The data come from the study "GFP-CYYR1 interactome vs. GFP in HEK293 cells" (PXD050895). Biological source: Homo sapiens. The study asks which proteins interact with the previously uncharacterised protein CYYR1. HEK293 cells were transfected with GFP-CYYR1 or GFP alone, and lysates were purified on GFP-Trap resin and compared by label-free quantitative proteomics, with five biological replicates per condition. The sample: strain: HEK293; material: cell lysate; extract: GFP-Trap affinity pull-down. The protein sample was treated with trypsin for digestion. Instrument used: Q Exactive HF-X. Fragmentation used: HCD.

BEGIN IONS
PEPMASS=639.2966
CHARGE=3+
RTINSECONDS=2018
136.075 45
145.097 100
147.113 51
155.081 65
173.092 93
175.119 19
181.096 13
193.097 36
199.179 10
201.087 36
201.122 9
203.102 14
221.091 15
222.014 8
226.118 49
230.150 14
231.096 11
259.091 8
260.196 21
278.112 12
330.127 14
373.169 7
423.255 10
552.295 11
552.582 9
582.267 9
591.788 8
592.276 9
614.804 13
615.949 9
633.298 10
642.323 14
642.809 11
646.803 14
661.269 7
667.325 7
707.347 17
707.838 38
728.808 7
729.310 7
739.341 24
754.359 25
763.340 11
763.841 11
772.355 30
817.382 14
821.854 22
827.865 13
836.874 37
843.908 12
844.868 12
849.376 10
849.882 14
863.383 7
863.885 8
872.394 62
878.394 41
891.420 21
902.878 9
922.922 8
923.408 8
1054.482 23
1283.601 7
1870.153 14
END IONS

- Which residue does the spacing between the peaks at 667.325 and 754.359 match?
  The two peaks differ by 87.034; this matches serine (S), residue mass 87.032.

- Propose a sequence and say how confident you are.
  ATAEEMTKYHSDEYIK (secure)

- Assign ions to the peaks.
  147.113  y1
260.196  y2
423.255  y3
552.295  y4
667.325  y5
754.359  y6
891.420  y7
1054.482  y8
591.788  y9^2+
642.323  y10^2+
707.838  y11^2+
772.355  y12^2+
836.874  y13^2+
872.394  y14^2+
922.922  y15^2+
173.092  b2
373.169  b4
763.340  y12-H2O^2+
763.841  y12-NH3^2+
827.865  y13-H2O^2+
863.383  y14-H2O^2+
863.885  y14-NH3^2+
155.081  b2-H2O
226.118  b3-H2O
145.097  a2
633.298  p-H2O^3+
201.087  AE internal
230.150  TK internal
231.096  EE-CO internal
259.091  EE internal
330.127  AEE internal
136.075  imm(Y)

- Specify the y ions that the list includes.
  y1, y2, y3, y4, y5, y6, y7, y8, y9, y10, y11, y12, y13, y14 and y15.

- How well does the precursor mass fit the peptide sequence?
  Calculated m/z 639.2963 implies an error of +0.5 ppm.

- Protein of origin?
  Histone deacetylase 2 (HDAC2, Q92769), residues 60 to 75.